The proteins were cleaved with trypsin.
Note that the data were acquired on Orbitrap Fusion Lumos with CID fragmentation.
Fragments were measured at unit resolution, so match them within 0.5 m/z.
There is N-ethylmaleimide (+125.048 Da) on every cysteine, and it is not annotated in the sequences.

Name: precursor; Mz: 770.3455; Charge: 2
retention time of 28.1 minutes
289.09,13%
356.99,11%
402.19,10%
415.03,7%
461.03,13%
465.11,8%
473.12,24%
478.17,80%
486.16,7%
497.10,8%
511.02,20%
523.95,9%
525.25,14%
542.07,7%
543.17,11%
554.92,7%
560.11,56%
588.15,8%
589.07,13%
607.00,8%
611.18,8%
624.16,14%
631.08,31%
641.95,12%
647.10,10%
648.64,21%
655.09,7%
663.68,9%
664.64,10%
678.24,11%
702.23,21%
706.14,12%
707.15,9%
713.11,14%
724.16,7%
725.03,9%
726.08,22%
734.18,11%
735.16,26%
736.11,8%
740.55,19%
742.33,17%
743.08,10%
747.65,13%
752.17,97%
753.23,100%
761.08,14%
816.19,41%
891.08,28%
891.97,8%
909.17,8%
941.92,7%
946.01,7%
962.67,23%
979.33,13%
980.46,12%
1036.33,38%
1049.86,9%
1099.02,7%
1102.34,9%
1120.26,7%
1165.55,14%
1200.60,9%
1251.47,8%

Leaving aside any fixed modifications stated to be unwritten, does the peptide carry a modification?
Negative.

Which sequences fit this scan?
ENMEGYNAASAINR
Est. probability: 99%

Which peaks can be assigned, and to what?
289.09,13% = y2
356.99,11% = b3-H2O
402.19,10% = y3
415.03,7% = unassigned
461.03,13% = unassigned
465.11,8% = unassigned
473.12,24% = y4
478.17,80% = unassigned
486.16,7% = b4-H2O
497.10,8% = unassigned
511.02,20% = unassigned
523.95,9% = unassigned
525.25,14% = unassigned
542.07,7% = y5-H2O
543.17,11% = y5-NH3 or b5-H2O
554.92,7% = unassigned
560.11,56% = y5
588.15,8% = unassigned
589.07,13% = unassigned
607.00,8% = unassigned
611.18,8% = unassigned
624.16,14% = unassigned
631.08,31% = y6
641.95,12% = unassigned
647.10,10% = unassigned
648.64,21% = y12++
655.09,7% = unassigned
663.68,9% = unassigned
664.64,10% = unassigned
678.24,11% = unassigned
702.23,21% = y7
706.14,12% = b6-H2O
707.15,9% = unassigned
713.11,14% = unassigned
724.16,7% = b6
725.03,9% = unassigned
726.08,22% = unassigned
734.18,11% = unassigned
735.16,26% = unassigned
736.11,8% = unassigned
740.55,19% = unassigned
742.33,17% = unassigned
743.08,10% = unassigned
747.65,13% = unassigned
752.17,97% = unassigned
753.23,100% = unassigned
761.08,14% = parent-H2O++
816.19,41% = y8
891.08,28% = b8-H2O
891.97,8% = b8-H2O isotope
909.17,8% = b8
941.92,7% = unassigned
946.01,7% = unassigned
962.67,23% = unassigned
979.33,13% = y9
980.46,12% = unassigned
1036.33,38% = y10
1049.86,9% = unassigned
1099.02,7% = unassigned
1102.34,9% = unassigned
1120.26,7% = b11-H2O
1165.55,14% = unassigned
1200.60,9% = unassigned
1251.47,8% = b12

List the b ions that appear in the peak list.
b6, b8 and b12.

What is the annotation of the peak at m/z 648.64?
m/z: 648.64 | Ion: y12++ | Description: the last 12 residues (MEGYNAASAINR), charge 2+

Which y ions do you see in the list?
y2, y3, y4, y5, y6, y7, y8, y9, y10 and y12.